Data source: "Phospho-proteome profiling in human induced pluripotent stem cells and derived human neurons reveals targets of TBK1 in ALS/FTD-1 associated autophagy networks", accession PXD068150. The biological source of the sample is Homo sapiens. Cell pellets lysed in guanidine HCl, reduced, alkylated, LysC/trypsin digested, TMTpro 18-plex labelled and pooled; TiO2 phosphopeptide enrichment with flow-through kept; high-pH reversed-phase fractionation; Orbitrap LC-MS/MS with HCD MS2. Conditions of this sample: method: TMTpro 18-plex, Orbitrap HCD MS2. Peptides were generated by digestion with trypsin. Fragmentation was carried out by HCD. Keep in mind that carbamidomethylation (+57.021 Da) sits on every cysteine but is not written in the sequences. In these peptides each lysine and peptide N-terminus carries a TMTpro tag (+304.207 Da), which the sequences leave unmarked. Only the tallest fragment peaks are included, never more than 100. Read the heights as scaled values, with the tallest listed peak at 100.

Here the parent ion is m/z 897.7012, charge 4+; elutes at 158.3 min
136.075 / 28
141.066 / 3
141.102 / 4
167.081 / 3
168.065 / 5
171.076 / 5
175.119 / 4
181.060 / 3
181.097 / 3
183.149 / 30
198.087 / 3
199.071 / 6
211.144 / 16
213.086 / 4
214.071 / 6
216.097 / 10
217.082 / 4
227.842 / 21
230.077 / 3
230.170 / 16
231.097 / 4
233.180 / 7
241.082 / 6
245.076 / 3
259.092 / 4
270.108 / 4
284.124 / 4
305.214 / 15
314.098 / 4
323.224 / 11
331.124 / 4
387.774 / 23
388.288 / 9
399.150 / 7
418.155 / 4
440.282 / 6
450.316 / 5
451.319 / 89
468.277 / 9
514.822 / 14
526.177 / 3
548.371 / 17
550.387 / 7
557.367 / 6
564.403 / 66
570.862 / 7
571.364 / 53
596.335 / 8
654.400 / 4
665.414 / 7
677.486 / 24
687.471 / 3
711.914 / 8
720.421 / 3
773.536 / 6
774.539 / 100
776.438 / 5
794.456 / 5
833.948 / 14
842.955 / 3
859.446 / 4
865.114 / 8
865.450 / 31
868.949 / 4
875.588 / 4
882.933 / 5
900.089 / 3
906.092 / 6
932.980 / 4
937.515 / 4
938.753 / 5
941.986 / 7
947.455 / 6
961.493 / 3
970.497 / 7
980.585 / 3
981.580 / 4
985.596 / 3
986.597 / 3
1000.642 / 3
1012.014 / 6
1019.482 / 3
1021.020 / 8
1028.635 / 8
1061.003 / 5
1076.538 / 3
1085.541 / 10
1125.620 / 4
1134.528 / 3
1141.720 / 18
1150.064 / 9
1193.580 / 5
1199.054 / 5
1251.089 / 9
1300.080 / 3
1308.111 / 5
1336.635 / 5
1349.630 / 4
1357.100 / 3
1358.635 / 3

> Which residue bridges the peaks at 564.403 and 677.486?
The residue matching the gap of 113.083 is leucine or isoleucine (L/I), residue mass 113.084.

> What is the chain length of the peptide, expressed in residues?
23 residues long.

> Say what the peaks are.
imm(Y) 136.075 | int LP-CO 183.149 | int NT-H2O 198.087 | int ES-H2O 199.071 | int LP 211.144 | int TE-H2O 213.086 | int NT 216.097 | int ES 217.082 | int DN 230.077 | int TE 231.097 | int EE-H2O 241.082 | int DE 245.076 | int EE 259.092 | whole tag 305.214 | int DNT 331.124 | y4++ 387.774 | int SDNT 418.155 | a1 440.282 | y1 451.319 | b1 468.277 | b3++ 514.822 | y2 564.403 | b4++ 571.364 | b2 596.335 | b6-H3PO4++ 654.400 | y3 677.486 | b7-H3PO4++ 711.914 | y4 774.539 | b8-H3PO4++ 776.438 | b9-H3PO4++ 833.948 | y5 875.588 | b9++ 882.933 | b11-H3PO4++ 941.986 | b10++ 947.455 | b12-H3PO4++ 970.497 | a3 1000.642 | b12++ 1019.482 | b13-H3PO4++ 1021.020 | b3 1028.635 | b13-H2O++ 1061.003 | b14-H3PO4++ 1085.541 | b14++ 1134.528 | b4 1141.720 | b15-H3PO4++ 1150.064 | b16-H3PO4++ 1193.580 | b15++ 1199.054 | b17-H3PO4++ 1251.089 | b17++ 1300.080 | b18-H3PO4++ 1308.111 | b18++ 1357.100 | b19-H3PO4++ 1358.635

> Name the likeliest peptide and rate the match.
YQKLPS[Phospho]DEDESGTEESDNTPLLK
Certainty: confident, 99%
Other possibilities: n/a